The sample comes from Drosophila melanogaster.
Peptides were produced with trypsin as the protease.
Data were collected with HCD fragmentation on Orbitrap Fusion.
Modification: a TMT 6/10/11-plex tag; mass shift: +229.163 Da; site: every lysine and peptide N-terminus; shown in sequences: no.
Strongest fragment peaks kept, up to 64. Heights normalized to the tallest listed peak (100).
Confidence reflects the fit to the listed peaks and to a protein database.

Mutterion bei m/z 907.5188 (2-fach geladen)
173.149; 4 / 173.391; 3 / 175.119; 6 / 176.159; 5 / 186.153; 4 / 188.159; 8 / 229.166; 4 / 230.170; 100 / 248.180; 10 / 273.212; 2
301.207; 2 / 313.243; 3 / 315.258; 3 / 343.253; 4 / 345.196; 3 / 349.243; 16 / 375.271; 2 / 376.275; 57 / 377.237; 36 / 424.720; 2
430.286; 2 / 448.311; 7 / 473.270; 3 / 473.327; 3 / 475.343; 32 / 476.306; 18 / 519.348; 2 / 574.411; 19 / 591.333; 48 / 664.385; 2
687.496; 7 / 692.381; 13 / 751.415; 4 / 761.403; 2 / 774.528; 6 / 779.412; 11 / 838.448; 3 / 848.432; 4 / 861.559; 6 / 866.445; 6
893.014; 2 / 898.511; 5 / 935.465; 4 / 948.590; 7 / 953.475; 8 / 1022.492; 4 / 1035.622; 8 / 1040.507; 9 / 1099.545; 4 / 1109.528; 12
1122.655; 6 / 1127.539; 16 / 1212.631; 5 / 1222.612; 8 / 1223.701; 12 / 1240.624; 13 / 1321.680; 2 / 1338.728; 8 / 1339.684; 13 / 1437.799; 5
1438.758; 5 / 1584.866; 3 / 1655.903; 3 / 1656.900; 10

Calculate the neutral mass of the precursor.
The expression (m/z − 1.00728) × 2 evaluates to 1813.023 Da.

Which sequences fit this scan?
1. FVDTSSSSSLVVK [firm]

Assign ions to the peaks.
tag ion: 230.170
y1: 376.275
b3: 591.333
b1: 377.237
y2: 475.343
y3: 574.411
b2: 476.306
a1: 349.243
b9: 1127.539
b10: 1240.624
b4: 692.381
b11: 1339.684
y10: 1223.701
b9-H2O: 1109.528
b5: 779.412
b8: 1040.507
y11: 1338.728
y8: 1035.622
b7: 953.475
b10-H2O: 1222.612
y4: 687.496
y7: 948.590
a2: 448.311
y9: 1122.655
b6: 866.445
y5: 774.528
y6: 861.559
b12: 1438.758
a10: 1212.631
y12: 1437.799
prec-H2O++: 898.511
a9: 1099.545
b6-H2O: 848.432
b7-H2O: 935.465
b8-H2O: 1022.492
a5: 751.415
a6: 838.448
b5-H2O: 761.403
a4: 664.385
b11-H2O: 1321.680

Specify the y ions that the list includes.
y1, y2, y3, y4, y5, y6, y7, y8, y9, y10, y11 and y12.